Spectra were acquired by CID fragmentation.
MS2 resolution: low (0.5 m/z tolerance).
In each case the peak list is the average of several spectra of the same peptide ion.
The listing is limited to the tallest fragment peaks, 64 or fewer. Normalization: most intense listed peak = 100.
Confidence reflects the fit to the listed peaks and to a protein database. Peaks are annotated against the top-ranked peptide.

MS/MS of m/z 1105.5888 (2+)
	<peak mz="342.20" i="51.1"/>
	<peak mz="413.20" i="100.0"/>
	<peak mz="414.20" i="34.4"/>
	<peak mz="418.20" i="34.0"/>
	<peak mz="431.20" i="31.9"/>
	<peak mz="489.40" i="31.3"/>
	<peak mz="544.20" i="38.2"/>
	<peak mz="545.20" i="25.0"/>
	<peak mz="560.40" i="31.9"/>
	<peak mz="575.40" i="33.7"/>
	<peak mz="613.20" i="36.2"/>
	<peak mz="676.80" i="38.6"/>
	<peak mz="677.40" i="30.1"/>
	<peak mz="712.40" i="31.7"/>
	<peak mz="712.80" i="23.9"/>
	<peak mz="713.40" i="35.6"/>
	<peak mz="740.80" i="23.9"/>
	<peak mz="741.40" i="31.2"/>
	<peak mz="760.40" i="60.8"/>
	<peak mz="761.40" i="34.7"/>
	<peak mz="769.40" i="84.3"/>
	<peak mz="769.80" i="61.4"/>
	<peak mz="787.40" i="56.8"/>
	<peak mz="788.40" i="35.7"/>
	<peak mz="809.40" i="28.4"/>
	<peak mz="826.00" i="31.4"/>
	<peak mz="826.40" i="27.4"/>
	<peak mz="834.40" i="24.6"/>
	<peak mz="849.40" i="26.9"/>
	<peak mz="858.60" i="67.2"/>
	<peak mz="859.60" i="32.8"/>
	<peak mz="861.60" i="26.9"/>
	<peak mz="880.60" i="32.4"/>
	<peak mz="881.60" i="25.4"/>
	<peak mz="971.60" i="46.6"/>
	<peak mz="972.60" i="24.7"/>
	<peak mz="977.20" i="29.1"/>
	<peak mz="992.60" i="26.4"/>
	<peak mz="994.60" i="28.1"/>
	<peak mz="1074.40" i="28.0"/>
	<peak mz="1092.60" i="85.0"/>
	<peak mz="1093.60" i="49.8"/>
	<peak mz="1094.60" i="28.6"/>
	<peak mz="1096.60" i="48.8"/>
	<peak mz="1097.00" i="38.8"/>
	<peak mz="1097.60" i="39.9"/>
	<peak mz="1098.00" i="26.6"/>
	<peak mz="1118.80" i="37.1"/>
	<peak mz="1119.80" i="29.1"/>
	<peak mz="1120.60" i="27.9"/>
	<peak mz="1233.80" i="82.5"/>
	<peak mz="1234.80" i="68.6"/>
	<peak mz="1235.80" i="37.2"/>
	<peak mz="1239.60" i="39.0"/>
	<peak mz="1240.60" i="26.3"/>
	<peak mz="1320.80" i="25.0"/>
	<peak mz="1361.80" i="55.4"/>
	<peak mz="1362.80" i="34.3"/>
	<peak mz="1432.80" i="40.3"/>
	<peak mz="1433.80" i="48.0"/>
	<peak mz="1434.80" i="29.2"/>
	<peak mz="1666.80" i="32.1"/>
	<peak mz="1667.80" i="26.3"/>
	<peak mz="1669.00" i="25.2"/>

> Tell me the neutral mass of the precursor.
2209.163 Da, from (m/z − 1.00728) × 2.

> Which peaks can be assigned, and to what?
[(418.20, "y4"), (489.40, "y5"), (560.40, "y6"), (787.40, "y9"), (858.60, "y10"), (971.60, "y11"), (1118.80, "y12"), (1233.80, "y13"), (1361.80, "y14"), (1432.80, "y15"), (1666.80, "y17"), (834.40, "y17++"), (431.20, "b4"), (544.20, "b5"), (849.40, "b8"), (1092.60, "b10"), (1239.60, "b11"), (740.80, "b14++"), (861.60, "b17++"), (342.20, "b3-H2O"), (413.20, "b4-H2O"), (613.20, "b6-H2O"), (760.40, "b7-H2O"), (1074.40, "b10-H2O"), (1096.60, "precursor-H2O++"), (414.20, "b4-H2O isotope"), (761.40, "b7-H2O isotope"), (788.40, "y9 isotope"), (859.60, "y10 isotope"), (972.60, "y11 isotope"), (1093.60, "b10 isotope"), (1119.80, "y12 isotope"), (1234.80, "y13 isotope"), (1240.60, "b11 isotope"), (1362.80, "y14 isotope"), (1667.80, "y17 isotope")]

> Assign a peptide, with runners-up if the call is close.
{"[Acetyl]-SETAISFAKDFLAGGIAAAISK": 0.99}

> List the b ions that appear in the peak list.
b4, b5, b8, b10, b11, b14 and b17.

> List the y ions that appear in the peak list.
y4, y5, y6, y9, y10, y11, y12, y13, y14, y15 and y17.